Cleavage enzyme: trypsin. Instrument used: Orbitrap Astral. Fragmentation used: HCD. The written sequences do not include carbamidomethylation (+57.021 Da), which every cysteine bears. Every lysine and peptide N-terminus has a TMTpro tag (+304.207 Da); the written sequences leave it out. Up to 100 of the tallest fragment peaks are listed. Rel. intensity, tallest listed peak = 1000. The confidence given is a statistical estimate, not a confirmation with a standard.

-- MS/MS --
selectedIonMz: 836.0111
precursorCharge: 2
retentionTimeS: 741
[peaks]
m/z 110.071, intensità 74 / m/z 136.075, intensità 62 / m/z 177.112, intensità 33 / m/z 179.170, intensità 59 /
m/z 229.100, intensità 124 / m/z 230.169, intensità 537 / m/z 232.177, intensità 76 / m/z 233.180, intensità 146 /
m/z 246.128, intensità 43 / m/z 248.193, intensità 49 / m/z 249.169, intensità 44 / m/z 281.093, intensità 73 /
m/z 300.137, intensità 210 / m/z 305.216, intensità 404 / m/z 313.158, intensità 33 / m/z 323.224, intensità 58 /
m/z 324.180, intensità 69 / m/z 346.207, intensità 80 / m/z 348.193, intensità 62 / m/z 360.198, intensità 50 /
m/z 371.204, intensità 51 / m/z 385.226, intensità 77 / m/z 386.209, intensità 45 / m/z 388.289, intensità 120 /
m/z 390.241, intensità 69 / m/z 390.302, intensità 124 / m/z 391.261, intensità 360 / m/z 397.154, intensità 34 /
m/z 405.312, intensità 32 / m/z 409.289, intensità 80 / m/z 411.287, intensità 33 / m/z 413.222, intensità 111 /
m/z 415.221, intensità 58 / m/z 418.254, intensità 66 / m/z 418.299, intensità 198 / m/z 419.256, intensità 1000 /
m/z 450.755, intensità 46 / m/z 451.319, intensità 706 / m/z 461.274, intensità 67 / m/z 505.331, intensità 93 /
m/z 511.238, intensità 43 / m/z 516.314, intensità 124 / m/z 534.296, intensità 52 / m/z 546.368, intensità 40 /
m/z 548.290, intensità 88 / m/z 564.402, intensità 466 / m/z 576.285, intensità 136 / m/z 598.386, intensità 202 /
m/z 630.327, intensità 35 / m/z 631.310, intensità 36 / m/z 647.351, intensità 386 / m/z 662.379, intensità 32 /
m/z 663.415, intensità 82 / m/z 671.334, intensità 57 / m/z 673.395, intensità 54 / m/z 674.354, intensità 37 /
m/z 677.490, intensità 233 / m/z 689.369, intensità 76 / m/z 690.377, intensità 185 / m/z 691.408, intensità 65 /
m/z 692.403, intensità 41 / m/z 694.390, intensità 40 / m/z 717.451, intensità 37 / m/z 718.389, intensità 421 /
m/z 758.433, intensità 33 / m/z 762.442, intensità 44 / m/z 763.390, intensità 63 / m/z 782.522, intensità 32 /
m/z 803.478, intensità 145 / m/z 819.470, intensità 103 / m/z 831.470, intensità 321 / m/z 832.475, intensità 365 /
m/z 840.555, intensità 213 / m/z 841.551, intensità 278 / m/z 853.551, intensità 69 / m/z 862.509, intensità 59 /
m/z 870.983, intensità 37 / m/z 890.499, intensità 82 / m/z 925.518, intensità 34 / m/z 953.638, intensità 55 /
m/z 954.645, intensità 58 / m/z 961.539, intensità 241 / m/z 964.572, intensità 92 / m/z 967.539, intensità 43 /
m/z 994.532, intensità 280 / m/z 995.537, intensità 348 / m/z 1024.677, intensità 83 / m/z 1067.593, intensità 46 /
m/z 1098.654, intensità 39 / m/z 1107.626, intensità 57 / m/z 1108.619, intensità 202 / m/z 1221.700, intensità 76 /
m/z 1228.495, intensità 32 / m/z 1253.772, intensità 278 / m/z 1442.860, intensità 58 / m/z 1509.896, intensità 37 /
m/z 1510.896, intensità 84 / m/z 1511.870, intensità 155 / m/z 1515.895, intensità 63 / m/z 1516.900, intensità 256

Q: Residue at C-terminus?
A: K (lysine).

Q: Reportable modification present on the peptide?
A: No, none.

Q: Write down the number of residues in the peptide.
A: The peptide is 9 residues long.

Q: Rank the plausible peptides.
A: NPMALYILK
Probability: 99%

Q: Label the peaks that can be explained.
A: {"imm. Y": 136.075, "internal PMA": 300.137, "whole tag": 305.216, "internal ALY": 348.193, "internal LYI": 390.241, "a1": 391.261, "internal PMAL": 413.222, "b1": 419.256, "y1": 451.319, "internal ALYI": 461.274, "b2": 516.314, "y2": 564.402, "internal PMALY": 576.285, "b3-NH3": 630.327, "b3": 647.351, "y3": 677.490, "internal PMALYI": 689.369, "b4": 718.389, "a5": 803.478, "b5": 831.470, "y4": 840.555, "y5": 953.638, "y5 isotope": 954.645, "b6": 994.532, "b6 isotope": 995.537, "y6": 1024.677, "b7": 1107.626}
Apparently also in the isolation window: ISWQAAIFK (2+), giving b2 505.331, y2 598.386, b3 691.408, b4 819.470, y5 853.551, b6 961.539, b8 1221.700